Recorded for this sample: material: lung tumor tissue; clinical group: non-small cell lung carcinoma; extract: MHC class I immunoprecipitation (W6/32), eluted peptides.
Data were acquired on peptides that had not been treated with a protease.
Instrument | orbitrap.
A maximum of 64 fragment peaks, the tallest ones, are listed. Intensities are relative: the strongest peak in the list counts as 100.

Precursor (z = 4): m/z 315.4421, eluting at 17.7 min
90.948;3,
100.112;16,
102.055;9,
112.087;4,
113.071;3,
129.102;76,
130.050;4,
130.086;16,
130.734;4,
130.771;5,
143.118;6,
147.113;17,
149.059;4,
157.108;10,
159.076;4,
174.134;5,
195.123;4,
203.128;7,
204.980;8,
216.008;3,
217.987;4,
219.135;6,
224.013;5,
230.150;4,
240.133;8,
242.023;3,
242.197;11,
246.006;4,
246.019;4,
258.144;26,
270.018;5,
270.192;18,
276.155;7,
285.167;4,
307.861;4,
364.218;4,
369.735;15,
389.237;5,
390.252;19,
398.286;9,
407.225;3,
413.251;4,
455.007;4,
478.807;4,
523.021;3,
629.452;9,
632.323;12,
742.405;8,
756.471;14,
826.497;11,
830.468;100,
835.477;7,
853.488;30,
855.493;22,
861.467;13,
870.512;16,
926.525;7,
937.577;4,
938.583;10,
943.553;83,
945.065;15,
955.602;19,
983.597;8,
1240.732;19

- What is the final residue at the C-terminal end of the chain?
  Lysine (K).

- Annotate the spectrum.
  y_1 at 147.113 | y_2 at 276.155 | y_3 at 389.237 | y_3++ at 195.123 | y_5 at 632.323 | y_7 at 861.467 | b_2 at 270.192 | b_3 at 398.286 | b_6 at 756.471 | b_7 at 870.512 | b_8 at 983.597 | y_1-H2O at 129.102 | y_1-NH3 at 130.086 | y_2-H2O at 258.144 | y_6-H2O at 742.405 | b_6-H2O++ at 369.735 | b_7-NH3 at 853.488 | a_2 at 242.197 | a_8 at 955.602 | immonium E at 102.055 | immonium R-NH3 at 112.087

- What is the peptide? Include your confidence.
  RLKTKENLEK (confidence 99%)

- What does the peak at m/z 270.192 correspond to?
  The m/z 270.192 peak is b_2, meaning the first 2 residues (RL), charge 1+.

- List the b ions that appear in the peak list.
  b2, b3, b6, b7 and b8.